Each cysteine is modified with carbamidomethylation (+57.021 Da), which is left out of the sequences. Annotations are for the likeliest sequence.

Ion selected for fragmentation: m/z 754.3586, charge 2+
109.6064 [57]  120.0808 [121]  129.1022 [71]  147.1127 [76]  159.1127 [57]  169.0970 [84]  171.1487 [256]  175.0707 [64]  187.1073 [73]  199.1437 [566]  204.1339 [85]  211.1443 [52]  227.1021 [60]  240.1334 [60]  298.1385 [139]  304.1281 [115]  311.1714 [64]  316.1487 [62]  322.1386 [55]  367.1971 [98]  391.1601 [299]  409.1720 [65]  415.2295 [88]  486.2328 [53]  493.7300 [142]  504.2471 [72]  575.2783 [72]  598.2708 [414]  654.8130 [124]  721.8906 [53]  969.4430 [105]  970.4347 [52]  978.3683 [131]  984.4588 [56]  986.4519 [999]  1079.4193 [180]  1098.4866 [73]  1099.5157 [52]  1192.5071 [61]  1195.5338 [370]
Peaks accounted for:
575.2783 y5
986.4519 y9
493.7300 y9²⁺
175.0707 b2
322.1386 b3
409.1720 b4
486.2328 y4-H2O
304.1281 b3-H2O
391.1601 b4-H2O
120.0808 Imm-F
Peptide: SSFSIPQADAAEER - 90%
Modifications: none
Precursor error: +5.0 ppm
Observed mass: 1506.703 Da
Likely interfering peptide: VVLPENYNYGPNK (2+), giving y1 147.1127, b2 199.1437, y4 415.2295, y8 969.4430, y9 1098.4866, y10 1195.5338

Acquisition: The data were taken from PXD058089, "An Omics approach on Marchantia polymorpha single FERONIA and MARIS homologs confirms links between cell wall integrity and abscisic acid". The sample analysed here came from Marchantia polymorpha. The sample: run type: fraction series; material: thallus with rhizoids; pooled conditions: Tak-1, Tak-2, Mpfer-1, Mpmri-1; extract: strong cation exchange fractionation; fraction: SCX fraction 5. Protein digestion was performed with trypsin. Instrument used: Q Exactive Plus. Fragmentation used: HCD.